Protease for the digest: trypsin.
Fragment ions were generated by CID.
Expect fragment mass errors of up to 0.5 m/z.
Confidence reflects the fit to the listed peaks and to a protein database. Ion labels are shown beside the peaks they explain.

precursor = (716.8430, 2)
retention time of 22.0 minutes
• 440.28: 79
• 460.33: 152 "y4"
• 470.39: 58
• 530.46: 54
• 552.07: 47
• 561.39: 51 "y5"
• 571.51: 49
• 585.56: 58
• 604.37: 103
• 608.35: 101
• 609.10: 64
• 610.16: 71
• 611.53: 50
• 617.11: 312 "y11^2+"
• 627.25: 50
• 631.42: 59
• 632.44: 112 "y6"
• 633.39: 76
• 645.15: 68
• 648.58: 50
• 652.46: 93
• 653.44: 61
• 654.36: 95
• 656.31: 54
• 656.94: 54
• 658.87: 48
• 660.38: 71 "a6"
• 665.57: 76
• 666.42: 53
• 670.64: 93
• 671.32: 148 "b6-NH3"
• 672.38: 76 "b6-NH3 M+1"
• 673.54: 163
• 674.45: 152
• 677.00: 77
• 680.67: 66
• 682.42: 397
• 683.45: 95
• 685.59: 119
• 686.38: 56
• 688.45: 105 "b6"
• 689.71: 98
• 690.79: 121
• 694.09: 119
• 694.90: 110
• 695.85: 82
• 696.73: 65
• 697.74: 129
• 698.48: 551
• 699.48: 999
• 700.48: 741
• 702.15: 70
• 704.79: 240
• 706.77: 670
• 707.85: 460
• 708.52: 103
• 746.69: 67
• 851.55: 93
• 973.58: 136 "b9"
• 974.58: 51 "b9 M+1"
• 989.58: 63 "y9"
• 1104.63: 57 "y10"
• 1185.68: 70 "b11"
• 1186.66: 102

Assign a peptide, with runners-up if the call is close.
AEKDDEIATPDTK
Reliability: 0.99
Runners-up: none in contention

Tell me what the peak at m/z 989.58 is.
The annotation at m/z 989.58 is y9, which stands for the last 9 residues (DEIATPDTK), charge 1+.

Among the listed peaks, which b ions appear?
b6, b9 and b11.

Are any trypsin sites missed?
1, after K3.